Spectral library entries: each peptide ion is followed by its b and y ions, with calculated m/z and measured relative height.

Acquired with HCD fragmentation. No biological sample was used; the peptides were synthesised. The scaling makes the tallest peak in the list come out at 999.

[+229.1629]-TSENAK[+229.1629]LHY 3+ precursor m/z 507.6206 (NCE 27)
mz=182.081 int=180 y1
mz=319.140 int=180 y2
mz=418.250 int=10 b2
mz=432.224 int=30 y3
mz=487.785 int=20 y6^2
mz=545.319 int=460 b6^2
mz=547.292 int=40 b3
mz=601.861 int=999 b7^2
mz=661.335 int=40 b4
mz=670.390 int=40 b8^2
mz=732.373 int=20 b5

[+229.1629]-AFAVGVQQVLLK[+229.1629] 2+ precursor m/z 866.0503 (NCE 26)
mz=301.207 int=400 b1
mz=376.276 int=889 y1
mz=448.276 int=390 b2
mz=489.360 int=480 y2
mz=519.313 int=709 b3
mz=602.444 int=480 y3
mz=606.898 int=20 y9^2
mz=618.381 int=999 b4
mz=642.416 int=20 y10^2
mz=675.403 int=290 b5
mz=701.512 int=250 y4
mz=715.950 int=60 y11^2
mz=774.471 int=589 b6
mz=829.571 int=280 y5
mz=902.530 int=270 b7
mz=957.629 int=480 y6
mz=1030.588 int=270 b8
mz=1056.698 int=140 y7
mz=1113.719 int=819 y8
mz=1129.657 int=310 b9
mz=1212.788 int=330 y9
mz=1242.741 int=280 b10
mz=1283.825 int=210 y10
mz=1355.825 int=300 b11
mz=1430.893 int=210 y11

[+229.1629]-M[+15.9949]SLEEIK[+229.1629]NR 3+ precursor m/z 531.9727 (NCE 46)
mz=175.119 int=999 y1
mz=289.162 int=170 y2
mz=323.714 int=40 y3^2
mz=377.206 int=90 b1
mz=380.256 int=450 y4^2
mz=444.777 int=300 y5^2
mz=464.238 int=150 b2
mz=509.298 int=80 y6^2
mz=565.840 int=669 y7^2
mz=577.322 int=60 b3
mz=609.356 int=420 y8^2
mz=646.420 int=90 y3
mz=706.364 int=60 b4
mz=759.504 int=70 y4
mz=888.546 int=140 y5
mz=1017.589 int=140 y6

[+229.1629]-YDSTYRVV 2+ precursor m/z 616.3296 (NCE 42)
mz=118.086 int=60 y1
mz=217.155 int=70 y2
mz=373.256 int=60 y3
mz=393.234 int=180 b1
mz=508.260 int=999 b2
mz=536.319 int=60 y4
mz=595.292 int=320 b3
mz=696.340 int=739 b4
mz=724.399 int=709 y6
mz=839.426 int=110 y7
mz=859.404 int=240 b5

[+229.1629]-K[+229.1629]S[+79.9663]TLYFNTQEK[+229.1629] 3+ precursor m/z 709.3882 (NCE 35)
mz=294.218 int=100 b1^2
mz=376.276 int=999 y1
mz=377.717 int=110 b2^2
mz=428.241 int=50 b3^2
mz=484.783 int=90 b4^2
mz=505.318 int=380 y2
mz=566.314 int=190 b5^2
mz=587.428 int=70 b1
mz=633.377 int=260 y3
mz=639.849 int=50 b6^2
mz=696.870 int=90 b7^2
mz=734.425 int=290 y4
mz=848.468 int=260 y5
mz=995.536 int=180 y6
mz=1158.599 int=110 y7
mz=1271.683 int=50 y8
mz=1372.731 int=30 y9

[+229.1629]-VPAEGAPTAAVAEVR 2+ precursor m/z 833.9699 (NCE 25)
mz=175.119 int=59 y1
mz=274.187 int=118 y2
mz=329.239 int=999 b1
mz=497.328 int=20 b3
mz=626.371 int=78 b4
mz=669.854 int=176 y14^2
mz=754.430 int=78 b6
mz=913.510 int=137 y9
mz=1041.569 int=98 y11
mz=1170.611 int=39 y12
mz=1338.701 int=979 y14
mz=1393.752 int=78 b13
mz=1492.821 int=20 b14

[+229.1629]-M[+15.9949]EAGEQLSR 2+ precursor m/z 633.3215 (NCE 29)
mz=175.119 int=699 y1
mz=262.151 int=100 y2
mz=377.206 int=275 b1
mz=503.294 int=999 y4
mz=506.248 int=549 b2
mz=577.285 int=275 b3
mz=689.358 int=250 y6
mz=760.395 int=774 y7
mz=763.349 int=699 b5
mz=889.437 int=624 y8
mz=891.408 int=549 b6
mz=1004.492 int=350 b7
mz=1091.524 int=375 b8

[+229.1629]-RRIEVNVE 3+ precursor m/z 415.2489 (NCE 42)
mz=148.060 int=450 y1
mz=247.129 int=40 y2
mz=271.690 int=190 b2^2
mz=328.232 int=70 b3^2
mz=386.271 int=60 b1
mz=392.753 int=999 b4^2
mz=442.287 int=200 b5^2
mz=499.309 int=869 b6^2
mz=883.568 int=20 b5
mz=997.610 int=30 b6

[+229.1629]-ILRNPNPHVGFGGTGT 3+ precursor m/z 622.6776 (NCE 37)
mz=120.066 int=100 y1
mz=177.087 int=80 y2
mz=278.135 int=10 y3
mz=306.723 int=30 b3^2
mz=343.254 int=40 b1
mz=363.745 int=50 b4^2
mz=412.271 int=10 b5^2
mz=456.338 int=10 b2
mz=469.293 int=350 b6^2
mz=517.819 int=290 b7^2
mz=586.349 int=999 b8^2
mz=612.439 int=10 b3
mz=635.883 int=220 b9^2
mz=664.393 int=290 b10^2
mz=726.482 int=20 b4
mz=737.928 int=70 b11^2
mz=766.438 int=80 b12^2
mz=794.949 int=100 b13^2
mz=845.473 int=10 b14^2
mz=873.984 int=10 b15^2
mz=937.578 int=60 b6
mz=1171.690 int=10 b8

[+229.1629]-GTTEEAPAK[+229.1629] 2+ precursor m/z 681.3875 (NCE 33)
mz=287.192 int=120 b1
mz=376.276 int=549 y1
mz=388.239 int=250 b2
mz=489.287 int=130 b3
mz=544.366 int=999 y3
mz=615.403 int=599 y4
mz=618.330 int=420 b4
mz=744.445 int=160 y5
mz=747.372 int=599 b5
mz=818.409 int=669 b6
mz=974.536 int=100 y7
mz=986.499 int=130 b8

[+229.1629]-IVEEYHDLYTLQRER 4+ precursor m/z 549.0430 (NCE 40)
mz=175.119 int=669 y1
mz=304.162 int=70 y2
mz=343.254 int=649 b1
mz=351.206 int=50 y5^2
mz=401.730 int=50 y6^2
mz=442.323 int=450 b2
mz=444.234 int=250 y10^3
mz=460.263 int=30 y3
mz=483.262 int=160 y7^2
mz=500.769 int=60 b6^2
mz=539.804 int=689 y8^2
mz=558.282 int=480 b7^2
mz=571.365 int=809 b3
mz=588.321 int=100 y4
mz=597.317 int=899 y9^2
mz=614.824 int=100 b8^2
mz=665.847 int=290 y10^2
mz=696.356 int=90 b9^2
mz=700.408 int=999 b4
mz=701.405 int=390 y5
mz=747.378 int=70 y11^2
mz=802.453 int=80 y6
mz=803.422 int=40 b11^2
mz=811.900 int=40 y12^2
mz=863.471 int=370 b5
mz=876.421 int=40 y13^2
mz=965.516 int=40 y7

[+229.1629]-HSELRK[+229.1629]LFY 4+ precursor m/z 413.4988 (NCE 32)
mz=182.081 int=440 y1
mz=184.118 int=490 b1^2
mz=227.634 int=70 b2^2
mz=284.835 int=40 b5^3
mz=292.156 int=90 b3^2
mz=329.150 int=100 y2
mz=348.698 int=30 b4^2
mz=367.229 int=480 b1
mz=403.920 int=290 b6^3
mz=441.615 int=400 b7^3
mz=454.261 int=90 b2
mz=478.300 int=80 y5^2
mz=490.638 int=340 b8^3
mz=534.842 int=659 y6^2
mz=583.304 int=300 b3
mz=599.363 int=380 y7^2
mz=642.879 int=999 y8^2
mz=696.388 int=40 b4
mz=799.492 int=40 y4

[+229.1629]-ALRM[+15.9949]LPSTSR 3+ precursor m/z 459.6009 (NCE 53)
mz=175.119 int=629 y1
mz=262.151 int=190 y2
mz=274.145 int=30 y5^2
mz=285.700 int=460 b3^2
mz=301.207 int=999 b1
mz=359.218 int=20 b4^2
mz=363.199 int=170 y3
mz=414.291 int=549 b2
mz=450.231 int=270 y4
mz=547.283 int=450 y5
mz=570.393 int=20 b3
mz=660.367 int=60 y6